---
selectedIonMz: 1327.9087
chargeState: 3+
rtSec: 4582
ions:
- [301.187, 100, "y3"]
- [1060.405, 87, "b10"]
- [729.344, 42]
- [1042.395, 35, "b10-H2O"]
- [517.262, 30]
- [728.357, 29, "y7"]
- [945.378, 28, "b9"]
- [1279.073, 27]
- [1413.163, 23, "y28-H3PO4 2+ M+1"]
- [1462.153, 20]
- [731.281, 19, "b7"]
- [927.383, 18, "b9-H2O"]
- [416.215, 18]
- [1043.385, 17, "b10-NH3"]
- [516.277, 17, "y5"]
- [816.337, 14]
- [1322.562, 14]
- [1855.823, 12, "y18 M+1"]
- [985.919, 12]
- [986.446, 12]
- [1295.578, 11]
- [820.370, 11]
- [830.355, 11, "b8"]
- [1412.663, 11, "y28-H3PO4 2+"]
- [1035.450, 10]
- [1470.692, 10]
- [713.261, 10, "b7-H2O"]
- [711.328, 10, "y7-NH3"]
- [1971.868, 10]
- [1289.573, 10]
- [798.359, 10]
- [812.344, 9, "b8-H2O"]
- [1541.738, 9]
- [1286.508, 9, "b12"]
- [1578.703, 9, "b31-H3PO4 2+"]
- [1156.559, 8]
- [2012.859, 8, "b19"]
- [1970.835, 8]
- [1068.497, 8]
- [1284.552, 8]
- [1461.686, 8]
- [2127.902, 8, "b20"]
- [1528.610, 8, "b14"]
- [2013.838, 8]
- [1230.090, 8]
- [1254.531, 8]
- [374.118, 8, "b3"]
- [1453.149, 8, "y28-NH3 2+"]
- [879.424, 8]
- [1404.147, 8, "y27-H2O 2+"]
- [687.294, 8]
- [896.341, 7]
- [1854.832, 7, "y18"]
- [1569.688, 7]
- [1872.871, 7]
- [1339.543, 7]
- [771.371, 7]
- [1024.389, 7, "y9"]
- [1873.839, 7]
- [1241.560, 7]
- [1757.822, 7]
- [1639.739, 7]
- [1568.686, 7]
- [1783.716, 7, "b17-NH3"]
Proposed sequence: EDEKGGDVDDPENQNSALVDTDASGGLTKES(ph)PDTNGPK
Conf.: likely
Alternative assignments: EDEKGGDVDDPENQNSALVDTDASGGLT(ph)KESPDTNGPK [long shot]
Precursor neutral mass: 3980.704 Da

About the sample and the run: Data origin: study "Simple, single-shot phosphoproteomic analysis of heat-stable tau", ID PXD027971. Species listed for the study: Macaca mulatta and Rattus norvegicus. Experimental condition: material: dorsolateral prefrontal cortex; time: 25.3 years of age; age group: aged; extract: heat-stable fraction, TiO2 phosphopeptide enrichment. Proteins were digested with trypsin. Instrument of acquisition: Q Exactive.